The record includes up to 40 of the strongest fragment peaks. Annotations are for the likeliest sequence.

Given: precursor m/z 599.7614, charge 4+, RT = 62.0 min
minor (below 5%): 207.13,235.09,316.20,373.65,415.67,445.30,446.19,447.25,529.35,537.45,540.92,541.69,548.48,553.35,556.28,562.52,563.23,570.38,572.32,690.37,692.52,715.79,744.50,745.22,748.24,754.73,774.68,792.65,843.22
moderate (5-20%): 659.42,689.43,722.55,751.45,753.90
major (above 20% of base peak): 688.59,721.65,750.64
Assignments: y13^2 (774.68); y14^3 (562.52); y16^3 (659.42); y18^3 (721.65); y19^3 (750.64); b2 (235.09); a2 (207.13); y11^2 or y17^3 (688.59)
Match: FSVSC[Carbamidomethyl]MHGDMPQAERDEIMR, probability 0.90
PTMs: carbamidomethylation on C5 | Theoretical neutral mass: 2395.0177 Da | Error: -0.5 ppm | Share of listed intensity explained: 70% | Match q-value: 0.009 | From protein: Probable eukaryotic initiation factor 4A (TCDM_08391, V5ASE8) | Location: 286-305 | Taxon: Trypanosoma cruzi | Precursor neutral mass: 2395.016 Da | Order taken from the database: V3-S4, C5-M6, G8-R20

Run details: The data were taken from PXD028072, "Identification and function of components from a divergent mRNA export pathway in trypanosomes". Source organism: Trypanosoma cruzi Dm28c. Sample details: strain: Dm28c; treatment: pull-down bait TceIF4AIII. Protein cleavage by trypsin. Mass spectrometer: LTQ Orbitrap XL ETD. The fragment scans are low resolution (about ±0.5 m/z).